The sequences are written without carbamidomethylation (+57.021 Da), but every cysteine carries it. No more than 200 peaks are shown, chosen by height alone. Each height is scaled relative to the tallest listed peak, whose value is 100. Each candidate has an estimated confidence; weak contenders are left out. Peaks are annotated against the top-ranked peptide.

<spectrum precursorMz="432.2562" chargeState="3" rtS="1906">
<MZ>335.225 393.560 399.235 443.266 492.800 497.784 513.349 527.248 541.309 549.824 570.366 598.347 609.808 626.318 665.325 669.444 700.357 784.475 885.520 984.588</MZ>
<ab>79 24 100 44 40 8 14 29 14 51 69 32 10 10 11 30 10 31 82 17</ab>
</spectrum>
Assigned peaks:
y4	513.349
y5 +G	570.366
y6 +V	669.444
y6²⁺	335.225
y7 +D	784.475
y8 +T	885.520
y8²⁺	443.266
y9 +V	984.588
y9²⁺	492.800
y10²⁺ +N	549.824
y11²⁺ +P	598.347
y11³⁺	399.235
b6	626.318
y10-NH3²⁺	541.309
int PNVTD	527.248
Putative peptide: VPNVTDVGLKPR, probability 0.99
PTMs: none; Measured neutral mass: 1293.747 Da

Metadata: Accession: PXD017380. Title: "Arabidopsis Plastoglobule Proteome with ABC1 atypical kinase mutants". The sample comes from Arabidopsis thaliana. Thylakoids pelleted from leaf homogenate; plastoglobules released by sonication and floated on sucrose, lyophilized; SDS-PAGE, lanes cut into 7 or 9 slices, in-gel trypsin digestion; label-free nano-LC-MS/MS on Q Exactive. Experimental condition: strain: Col-0; time: 2.5 weeks growth; medium: soil, 16 hour photoperiod. The sample was digested using trypsin. For these measurements the instrument was Q Exactive.